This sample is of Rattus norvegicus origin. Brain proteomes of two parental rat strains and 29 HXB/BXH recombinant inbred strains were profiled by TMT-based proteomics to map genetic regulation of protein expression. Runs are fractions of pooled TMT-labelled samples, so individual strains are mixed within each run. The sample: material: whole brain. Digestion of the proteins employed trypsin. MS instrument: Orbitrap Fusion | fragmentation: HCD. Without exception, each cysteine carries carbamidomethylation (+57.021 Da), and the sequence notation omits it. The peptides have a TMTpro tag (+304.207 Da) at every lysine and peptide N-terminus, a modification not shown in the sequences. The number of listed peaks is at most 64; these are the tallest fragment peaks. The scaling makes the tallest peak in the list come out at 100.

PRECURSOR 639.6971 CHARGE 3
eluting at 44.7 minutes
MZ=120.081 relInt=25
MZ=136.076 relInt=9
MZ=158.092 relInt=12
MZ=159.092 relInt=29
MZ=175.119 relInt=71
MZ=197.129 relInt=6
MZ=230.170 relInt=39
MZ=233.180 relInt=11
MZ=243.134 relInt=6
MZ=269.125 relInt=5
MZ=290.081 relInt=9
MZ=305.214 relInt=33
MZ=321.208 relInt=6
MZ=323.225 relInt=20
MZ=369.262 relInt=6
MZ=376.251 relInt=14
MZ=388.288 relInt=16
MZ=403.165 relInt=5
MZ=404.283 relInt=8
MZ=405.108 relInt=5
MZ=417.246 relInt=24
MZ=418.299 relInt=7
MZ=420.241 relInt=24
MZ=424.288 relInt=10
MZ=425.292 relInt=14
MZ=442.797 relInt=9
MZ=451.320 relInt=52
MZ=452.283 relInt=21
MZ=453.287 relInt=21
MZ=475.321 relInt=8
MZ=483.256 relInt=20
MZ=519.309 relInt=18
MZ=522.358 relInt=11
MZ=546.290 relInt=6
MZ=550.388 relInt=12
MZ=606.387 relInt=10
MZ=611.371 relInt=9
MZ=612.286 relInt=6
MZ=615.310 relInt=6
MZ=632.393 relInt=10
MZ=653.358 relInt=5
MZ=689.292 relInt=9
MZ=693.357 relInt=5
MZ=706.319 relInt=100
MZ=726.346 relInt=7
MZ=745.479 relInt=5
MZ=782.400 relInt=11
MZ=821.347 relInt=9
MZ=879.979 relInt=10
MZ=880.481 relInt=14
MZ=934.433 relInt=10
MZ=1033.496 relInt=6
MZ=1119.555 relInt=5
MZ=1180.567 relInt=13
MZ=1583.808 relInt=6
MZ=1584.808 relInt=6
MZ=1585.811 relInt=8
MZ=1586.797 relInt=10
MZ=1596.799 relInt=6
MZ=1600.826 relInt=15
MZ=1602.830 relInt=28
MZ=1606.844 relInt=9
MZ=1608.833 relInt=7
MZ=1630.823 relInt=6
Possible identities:
1) KFVIDCEIER (confidence 0.99)
Theoretical neutral mass: 1916.0687 Da; Mass error: +0.4 ppm; Matched intensity: 37%; Bond coverage: 8 of 9; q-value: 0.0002; Protein's organism: Rattus norvegicus; Neutral mass: 1916.069 Da; Order taken from the database: I8-E9
Interpreted peaks: [(120.081, "immonium F"), (158.092, "y1-NH3"), (175.119, "y1"), (305.214, "cleaved tag"), (369.262, "b1++"), (403.165, "internal CEI"), (405.108, "internal DCE"), (417.246, "y3"), (442.797, "b2++"), (546.290, "y4"), (606.387, "b5++"), (689.292, "y5-NH3"), (706.319, "y5"), (821.347, "y6"), (934.433, "y7"), (1033.496, "y8"), (1180.567, "y9")]